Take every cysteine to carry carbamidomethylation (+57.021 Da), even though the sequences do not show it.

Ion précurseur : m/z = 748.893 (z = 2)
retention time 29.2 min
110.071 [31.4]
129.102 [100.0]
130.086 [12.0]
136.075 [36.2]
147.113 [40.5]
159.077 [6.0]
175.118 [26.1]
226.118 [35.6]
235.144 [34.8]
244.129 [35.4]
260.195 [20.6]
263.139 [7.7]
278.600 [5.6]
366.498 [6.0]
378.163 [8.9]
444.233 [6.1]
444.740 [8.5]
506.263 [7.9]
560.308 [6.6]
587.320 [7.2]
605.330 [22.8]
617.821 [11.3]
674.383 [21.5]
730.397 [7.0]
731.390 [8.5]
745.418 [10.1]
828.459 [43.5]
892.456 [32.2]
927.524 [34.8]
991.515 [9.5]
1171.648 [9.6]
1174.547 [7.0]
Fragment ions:
147.113,y1
260.195,y2
674.383,y8
745.418,y9
892.456,y10
991.515,y11
560.308,y12^2+
617.821,y13^2+
263.139,b2
378.163,b3
506.263,b4
605.330,b5
129.102,y1-18
130.086,y1-17
828.459,y10-64
927.524,y11-64
587.320,b5-18
235.144,a2
159.077,internal-AS
244.129,internal-DK
136.075,imm. Y
Proposed peptide: VYDKVM[Oxidation]AGAGASAIK
Confidence: firm, 99%
Other possibilities: none found
Modifications: oxidation on M6 | Molecular formula: C65H109N17O21S | Theoretical neutral mass: 1495.7705 Da | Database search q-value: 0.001 | From protein: long-chain-fatty-acid--CoA ligase (DPMN_041282, A0A9D4CYI0) | Taxon: Dreissena polymorpha | Measured neutral mass: 1495.771 Da

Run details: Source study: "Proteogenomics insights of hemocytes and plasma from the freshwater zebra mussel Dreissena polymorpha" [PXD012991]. The sample derives from Dreissena polymorpha. Digestion protease: trypsin. Note that the instrument was Q Exactive.